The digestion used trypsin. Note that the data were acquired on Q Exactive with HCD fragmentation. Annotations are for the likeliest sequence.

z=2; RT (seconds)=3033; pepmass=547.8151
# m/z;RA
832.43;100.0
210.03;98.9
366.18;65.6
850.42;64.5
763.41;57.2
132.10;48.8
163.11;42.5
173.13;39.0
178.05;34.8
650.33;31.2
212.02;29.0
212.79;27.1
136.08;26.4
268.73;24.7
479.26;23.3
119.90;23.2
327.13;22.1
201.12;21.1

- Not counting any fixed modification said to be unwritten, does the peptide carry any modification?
  No, nothing to report.

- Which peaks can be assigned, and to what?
  y1 132.10
a2 201.12
b3 366.18
b4 479.26
b7 650.33
b8 763.41
b9-H2O 832.43

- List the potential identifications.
  #1 VEHIGGGLSLI - 99%

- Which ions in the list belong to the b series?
  b3, b4, b7 and b8.

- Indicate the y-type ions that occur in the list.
  y1.

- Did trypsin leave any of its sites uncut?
  No.

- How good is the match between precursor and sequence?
  Theoretical m/z = 547.8139, thus error = +2.3 ppm.